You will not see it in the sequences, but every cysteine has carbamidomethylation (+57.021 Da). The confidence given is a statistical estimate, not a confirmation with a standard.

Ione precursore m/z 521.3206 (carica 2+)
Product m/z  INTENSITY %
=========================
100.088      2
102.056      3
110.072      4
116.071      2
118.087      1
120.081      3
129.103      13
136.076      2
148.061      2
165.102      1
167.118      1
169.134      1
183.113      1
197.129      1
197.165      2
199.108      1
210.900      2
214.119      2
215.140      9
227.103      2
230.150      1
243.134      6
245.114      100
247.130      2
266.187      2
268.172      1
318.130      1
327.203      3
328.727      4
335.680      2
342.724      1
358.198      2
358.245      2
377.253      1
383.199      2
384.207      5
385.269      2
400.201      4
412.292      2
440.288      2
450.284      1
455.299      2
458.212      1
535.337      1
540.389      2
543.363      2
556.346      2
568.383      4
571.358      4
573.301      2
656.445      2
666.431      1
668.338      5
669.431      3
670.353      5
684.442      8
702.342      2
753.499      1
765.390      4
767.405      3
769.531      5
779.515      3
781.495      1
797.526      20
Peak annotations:
102.056,immonium E
148.061,y1
214.119,int. GGV
227.103,y2-18
230.150,b2
245.114,y2
327.203,int. GGVL
342.724,b7^2
358.198,y3
358.245,b3
543.363,a6
571.358,b6
656.445,a7
666.431,b7-18
684.442,b7
769.531,a8
779.515,b8-18
797.526,b8
Candidate peptides:
- KTKGGVLLPE (prob. 0.99)
PTMs: none
Molecular formula: C47H84N12O14
Neutral mass: 1040.627 Da
Stretches of unproven order: K1-T2, G4-V6

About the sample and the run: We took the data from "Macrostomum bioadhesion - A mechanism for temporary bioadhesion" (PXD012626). Taxonomy: Macrostomum lignano. Sample details: strain: DV1; material: tail tissue; extract: deglycosylated. Protein cleavage by Lys-N. These are HCD spectra acquired on Q Exactive.